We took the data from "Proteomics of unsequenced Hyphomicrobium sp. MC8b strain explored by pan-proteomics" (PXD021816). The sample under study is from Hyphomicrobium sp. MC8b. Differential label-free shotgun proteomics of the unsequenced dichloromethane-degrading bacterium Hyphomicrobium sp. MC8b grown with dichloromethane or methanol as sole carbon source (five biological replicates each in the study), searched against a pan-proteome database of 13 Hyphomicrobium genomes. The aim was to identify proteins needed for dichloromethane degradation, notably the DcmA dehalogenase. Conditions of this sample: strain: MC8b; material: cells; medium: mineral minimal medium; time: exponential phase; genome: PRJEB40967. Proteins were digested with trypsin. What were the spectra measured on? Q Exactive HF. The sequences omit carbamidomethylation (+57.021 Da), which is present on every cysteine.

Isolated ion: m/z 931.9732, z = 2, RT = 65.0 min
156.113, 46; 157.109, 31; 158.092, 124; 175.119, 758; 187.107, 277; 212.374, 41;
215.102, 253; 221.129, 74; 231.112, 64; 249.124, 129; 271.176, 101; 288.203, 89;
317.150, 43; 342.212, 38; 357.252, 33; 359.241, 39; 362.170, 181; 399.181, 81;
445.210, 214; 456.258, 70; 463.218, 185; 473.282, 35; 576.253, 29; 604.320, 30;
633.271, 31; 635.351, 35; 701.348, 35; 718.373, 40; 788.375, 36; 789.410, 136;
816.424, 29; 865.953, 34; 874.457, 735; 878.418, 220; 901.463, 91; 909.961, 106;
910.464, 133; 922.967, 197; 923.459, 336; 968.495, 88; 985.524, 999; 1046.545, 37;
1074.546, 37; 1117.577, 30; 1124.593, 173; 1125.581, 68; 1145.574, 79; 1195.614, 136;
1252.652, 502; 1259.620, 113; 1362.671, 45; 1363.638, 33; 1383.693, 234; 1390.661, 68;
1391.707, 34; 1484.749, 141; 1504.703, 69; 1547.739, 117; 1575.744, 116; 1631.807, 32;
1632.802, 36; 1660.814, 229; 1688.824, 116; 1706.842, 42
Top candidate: DVFTMGARPVANMNALR (prob. 99%)
Modified residues: none | Elemental formula: C79H131N25O23S2 | Cleavages seen: 13 of 16 | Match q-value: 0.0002 | Residues the ladder does not order: G6-R8, P9-V10
Labelled peaks:
* 157.109 = y1-H2O
* 158.092 = y1-NH3
* 175.119 = y1
* 187.107 = a2
* 215.102 = b2
* 221.129 = internal FT-CO
* 231.112 = internal FT-H2O
* 249.124 = internal FT
* 271.176 = y2-NH3
* 288.203 = y2
* 342.212 = y3-NH3
* 359.241 = y3
* 362.170 = b3
* 445.210 = b4-H2O
* 456.258 = y4-NH3
* 463.218 = b4
* 473.282 = y4
* 576.253 = b5-H2O
* 604.320 = y5
* 633.271 = b6-H2O
* 635.351 = y12^2
* 701.348 = y6-NH3
* 718.373 = y6
* 788.375 = b15^2
* 789.410 = y7
* 865.953 = y16-NH3^2
* 874.457 = y16^2
* 878.418 = b8
* 922.967 = precursor-H2O^2
* 923.459 = precursor-NH3^2
* 968.495 = y9-NH3
* 985.524 = y9
* 1046.545 = a10
* 1074.546 = b10
* 1117.577 = a11
* 1124.593 = y10-NH3
* 1145.574 = b11
* 1252.652 = y12-NH3
* 1259.620 = b12
* 1362.671 = a13
* 1383.693 = y13-NH3
* 1390.661 = b13
* 1484.749 = y14-NH3
* 1504.703 = b14
* 1547.739 = a15
* 1575.744 = b15
* 1631.807 = y15-NH3
* 1632.802 = y15-NH3 iso1
* 1688.824 = b16